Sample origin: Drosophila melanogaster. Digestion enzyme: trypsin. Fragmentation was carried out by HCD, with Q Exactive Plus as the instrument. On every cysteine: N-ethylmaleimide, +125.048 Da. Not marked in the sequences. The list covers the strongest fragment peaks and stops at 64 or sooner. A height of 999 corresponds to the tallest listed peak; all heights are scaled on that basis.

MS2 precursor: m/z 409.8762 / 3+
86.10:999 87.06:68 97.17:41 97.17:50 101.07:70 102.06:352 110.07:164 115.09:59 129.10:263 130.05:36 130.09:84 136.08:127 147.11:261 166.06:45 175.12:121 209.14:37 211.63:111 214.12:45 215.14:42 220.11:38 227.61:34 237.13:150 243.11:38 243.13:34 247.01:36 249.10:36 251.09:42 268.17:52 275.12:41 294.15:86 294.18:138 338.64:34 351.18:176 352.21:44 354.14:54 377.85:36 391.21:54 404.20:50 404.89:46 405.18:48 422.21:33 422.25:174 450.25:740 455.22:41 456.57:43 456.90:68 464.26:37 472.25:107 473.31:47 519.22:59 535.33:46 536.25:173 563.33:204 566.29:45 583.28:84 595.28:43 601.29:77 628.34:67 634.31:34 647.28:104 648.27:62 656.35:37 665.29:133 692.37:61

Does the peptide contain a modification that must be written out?
Yes, the peptide has oxidation on M10.

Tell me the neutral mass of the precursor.
Applying (m/z − 1.00728) × 3 yields 1226.607 Da.

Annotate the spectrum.
147.11 y1 +K, 294.15 y2 +M[Oxidation], 422.21 y3 +Q, 536.25 y4 +N, 665.29 y5 +E, 237.13 b2 +VH, 351.18 b4 +GG, 450.25 b5 +V, 563.33 b6 +L, 692.37 b7 +E, 129.10 y1-18, 130.09 y1-17, 404.20 y3-18, 405.18 y3-17, 472.25 y4-64, 519.22 y4-17, 601.29 y5-64, 647.28 y5-18, 648.27 y5-17, 209.14 a2, 422.25 a5, 535.33 a6, 214.12 internal GGV, 215.14 internal LE-28, 243.11 internal NQ, 243.13 internal LE, 86.10 L/I immonium, 87.06 N immonium, 101.07 Q immonium, 102.06 E immonium, 110.07 H immonium

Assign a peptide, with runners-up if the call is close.
VHGGVLENQM[Oxidation]K (0.99)

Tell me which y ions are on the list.
y1, y2, y3, y4 and y5.

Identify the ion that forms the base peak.
m/z 86.10: L/I immonium, the immonium ion of leucine or isoleucine.

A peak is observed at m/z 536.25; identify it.
The peak at m/z 536.25 is the ion y4, which here means the last 4 residues (NQMK), charge 1+.